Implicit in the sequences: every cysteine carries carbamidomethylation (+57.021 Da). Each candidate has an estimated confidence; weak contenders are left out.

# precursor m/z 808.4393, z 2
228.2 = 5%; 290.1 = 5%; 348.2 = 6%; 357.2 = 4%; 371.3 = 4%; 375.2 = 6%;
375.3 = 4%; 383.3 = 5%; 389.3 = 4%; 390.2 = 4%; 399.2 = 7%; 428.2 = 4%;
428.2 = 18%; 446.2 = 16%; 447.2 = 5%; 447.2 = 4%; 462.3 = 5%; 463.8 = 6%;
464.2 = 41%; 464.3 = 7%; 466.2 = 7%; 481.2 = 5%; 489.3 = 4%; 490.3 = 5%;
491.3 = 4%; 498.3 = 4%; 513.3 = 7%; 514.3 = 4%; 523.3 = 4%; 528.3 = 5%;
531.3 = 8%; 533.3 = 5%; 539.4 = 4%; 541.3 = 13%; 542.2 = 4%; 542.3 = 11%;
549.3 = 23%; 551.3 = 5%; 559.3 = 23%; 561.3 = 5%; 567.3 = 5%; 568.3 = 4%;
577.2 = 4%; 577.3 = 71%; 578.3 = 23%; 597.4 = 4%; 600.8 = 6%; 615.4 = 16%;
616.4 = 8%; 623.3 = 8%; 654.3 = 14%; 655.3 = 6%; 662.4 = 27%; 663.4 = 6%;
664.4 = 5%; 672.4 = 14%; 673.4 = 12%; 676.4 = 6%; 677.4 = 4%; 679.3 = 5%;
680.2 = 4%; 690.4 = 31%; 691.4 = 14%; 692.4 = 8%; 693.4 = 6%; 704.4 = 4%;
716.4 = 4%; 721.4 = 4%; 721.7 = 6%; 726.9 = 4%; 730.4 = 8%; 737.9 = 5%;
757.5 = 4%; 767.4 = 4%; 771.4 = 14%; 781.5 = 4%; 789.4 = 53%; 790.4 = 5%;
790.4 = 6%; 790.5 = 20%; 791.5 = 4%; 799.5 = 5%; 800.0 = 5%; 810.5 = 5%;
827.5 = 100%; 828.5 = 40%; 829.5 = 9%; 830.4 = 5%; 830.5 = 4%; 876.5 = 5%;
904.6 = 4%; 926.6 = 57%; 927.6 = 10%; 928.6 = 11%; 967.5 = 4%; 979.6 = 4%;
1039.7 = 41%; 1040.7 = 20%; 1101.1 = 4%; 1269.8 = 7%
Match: SSSSDIIVPDLIELK, very strong
Mods: none
Elemental formula: C71H122N16O26
Precursor mass error: -4.7 ppm
Share of listed intensity explained: 60%
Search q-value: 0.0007
From protein: Nucleoporin NUP188 (NUP188, P52593)
Position in protein: 486-500
Protein's organism: Saccharomyces cerevisiae
Specificity: one end was not made by the enzyme
Assigned peaks: 827.5: y7, 577.3: b6, 926.6: y8, 789.4: b8, 464.2: b5, 1039.7: y9, 828.5: y7 M+1, 690.4: b7, 662.4: a7, 578.3: b6 M+1, 559.3: b6-18, 549.3: a6, 1040.7: y9 M+1, 615.4: y5, 446.2: b5-18, 691.4: b7 M+1, 672.4: b7-18, 771.4: b8-18, 927.6: y8 M+1, 730.4: y6, 616.4: y5 M+1, 790.4: b8 M+1, 810.5: y7-17, 389.3: y3, 371.3: y3-18

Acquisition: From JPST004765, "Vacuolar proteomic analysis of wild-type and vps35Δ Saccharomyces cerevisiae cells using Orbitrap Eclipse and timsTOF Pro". This one is from Saccharomyces cerevisiae. Sample conditions: strain: BY4741; material: isolated vacuoles; genotype: vps35 deletion; time: stationary phase. Peptides were generated by digestion with trypsin. Fragment masses are of low resolution, good to about 0.5 m/z.